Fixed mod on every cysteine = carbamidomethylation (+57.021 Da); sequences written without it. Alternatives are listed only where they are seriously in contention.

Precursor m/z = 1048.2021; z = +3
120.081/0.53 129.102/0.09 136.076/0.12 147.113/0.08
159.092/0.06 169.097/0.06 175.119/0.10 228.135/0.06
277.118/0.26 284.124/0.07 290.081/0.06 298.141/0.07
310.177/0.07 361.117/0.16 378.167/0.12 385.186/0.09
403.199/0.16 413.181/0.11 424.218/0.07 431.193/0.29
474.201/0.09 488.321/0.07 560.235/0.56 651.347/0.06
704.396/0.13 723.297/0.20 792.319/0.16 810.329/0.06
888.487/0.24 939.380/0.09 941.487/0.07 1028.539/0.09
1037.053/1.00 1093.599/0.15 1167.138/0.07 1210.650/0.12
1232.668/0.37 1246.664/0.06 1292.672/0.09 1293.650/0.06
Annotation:
- y1 +K, 147.11
- y2 +Y, 310.18
- y3 +N, 424.22
- y5 +NL, 651.35
- y16²⁺, 888.49
- y19²⁺ +PAE, 1037.05
- y20²⁺ +I, 1093.60
- y21²⁺ +F, 1167.14
- y22²⁺ +S, 1210.65
- b3 +[Gln->pyro-Glu]-QAT, 284.12
- b4 +F, 431.19
- b5 +E, 560.24
- b6 +Y, 723.30
- b7 +S, 810.33
- y1-H2O, 129.10
- y19-NH3²⁺, 1028.54
- b4-H2O, 413.18
- b7-H2O, 792.32
- b8-H2O, 939.38
- a4, 403.20
- internal PA, 169.10
- internal IN, 228.14
- internal FE, 277.12
- internal PAE, 298.14
- internal TFE, 378.17
- F immonium, 120.08
- Y immonium, 136.08
Match: [Gln->pyro-Glu]-QATFEYSFIPAEPMGGRPFGLVINLNYK - 0.90
Modified residues: cyclisation to pyroglutamate on the N-terminus; Mass error: +6.7 ppm; Share of listed intensity explained: 78%; Protein match: Translocon-associated protein subunit alpha (SSR1, P43307); Location: 151-178; Protein's organism: Homo sapiens

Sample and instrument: Species sampled: Homo sapiens. Conditions of this sample: material: cell line; strain: SNU119. Proteins were digested with trypsin. Note that fragmentation was by HCD.